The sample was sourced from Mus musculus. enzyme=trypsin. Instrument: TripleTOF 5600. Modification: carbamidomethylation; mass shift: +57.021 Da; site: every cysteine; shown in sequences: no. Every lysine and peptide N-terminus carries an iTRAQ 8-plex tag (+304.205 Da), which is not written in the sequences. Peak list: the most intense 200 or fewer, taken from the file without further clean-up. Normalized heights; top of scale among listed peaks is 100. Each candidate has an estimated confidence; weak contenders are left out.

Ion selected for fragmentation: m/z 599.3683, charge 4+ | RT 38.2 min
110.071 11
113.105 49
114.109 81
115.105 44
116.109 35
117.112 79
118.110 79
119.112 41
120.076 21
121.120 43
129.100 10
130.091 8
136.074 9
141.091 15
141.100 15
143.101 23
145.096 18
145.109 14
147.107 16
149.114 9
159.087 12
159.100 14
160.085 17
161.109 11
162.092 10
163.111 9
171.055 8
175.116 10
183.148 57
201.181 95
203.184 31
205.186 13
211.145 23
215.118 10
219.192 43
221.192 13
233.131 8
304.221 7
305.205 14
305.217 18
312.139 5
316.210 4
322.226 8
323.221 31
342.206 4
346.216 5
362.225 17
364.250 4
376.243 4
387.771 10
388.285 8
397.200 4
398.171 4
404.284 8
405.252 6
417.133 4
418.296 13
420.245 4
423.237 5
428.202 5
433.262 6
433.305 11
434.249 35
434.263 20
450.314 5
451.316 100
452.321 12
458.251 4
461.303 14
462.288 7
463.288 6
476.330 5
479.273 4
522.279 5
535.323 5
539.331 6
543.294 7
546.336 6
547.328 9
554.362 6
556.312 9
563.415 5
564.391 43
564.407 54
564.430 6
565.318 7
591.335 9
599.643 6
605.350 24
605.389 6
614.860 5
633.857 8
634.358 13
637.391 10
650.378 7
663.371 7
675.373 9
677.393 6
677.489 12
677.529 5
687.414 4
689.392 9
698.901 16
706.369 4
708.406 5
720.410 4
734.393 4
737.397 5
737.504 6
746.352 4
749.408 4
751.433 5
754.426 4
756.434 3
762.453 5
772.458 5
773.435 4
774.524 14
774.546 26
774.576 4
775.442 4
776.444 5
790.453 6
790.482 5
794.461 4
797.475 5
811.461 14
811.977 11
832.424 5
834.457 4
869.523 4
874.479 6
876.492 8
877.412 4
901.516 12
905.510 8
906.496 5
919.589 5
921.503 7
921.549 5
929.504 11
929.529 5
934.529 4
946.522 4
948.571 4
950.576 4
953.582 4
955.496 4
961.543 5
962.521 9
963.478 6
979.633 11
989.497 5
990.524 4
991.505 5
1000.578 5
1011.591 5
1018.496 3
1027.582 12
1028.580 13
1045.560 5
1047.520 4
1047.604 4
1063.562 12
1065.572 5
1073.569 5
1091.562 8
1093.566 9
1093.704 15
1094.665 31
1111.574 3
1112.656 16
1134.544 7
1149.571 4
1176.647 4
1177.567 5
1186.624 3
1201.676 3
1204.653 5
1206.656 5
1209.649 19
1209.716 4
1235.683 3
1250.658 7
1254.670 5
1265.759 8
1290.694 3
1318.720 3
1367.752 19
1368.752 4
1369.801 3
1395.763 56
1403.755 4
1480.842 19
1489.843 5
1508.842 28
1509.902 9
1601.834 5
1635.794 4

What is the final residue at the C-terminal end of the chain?
Lysine, written K.

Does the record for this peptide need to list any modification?
No modifications to list.

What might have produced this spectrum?
ELKDNGELLPILK
Estimated probability: 0.99

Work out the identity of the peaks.
113.105 -> tag reporter; 114.109 -> tag reporter; 115.105 -> tag reporter; 116.109 -> tag reporter; 117.112 -> tag reporter; 118.110 -> tag reporter; 119.112 -> tag reporter; 121.120 -> tag reporter; 387.771 -> y4++; 433.305 -> y1-H2O; 434.249 -> b1; 451.316 -> y1; 452.321 -> y1 iso1; 539.331 -> b4-NH3++; 547.328 -> b2; 564.407 -> y2; 677.489 -> y3; 754.426 -> b8++; 774.546 -> y4; 979.633 -> b3; 1094.665 -> b4; 1489.843 -> b8-H2O

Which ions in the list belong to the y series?
y1, y2, y3 and y4.

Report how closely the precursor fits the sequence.
Compared with the calculated m/z (599.3738), the error amounts to -9.2 ppm.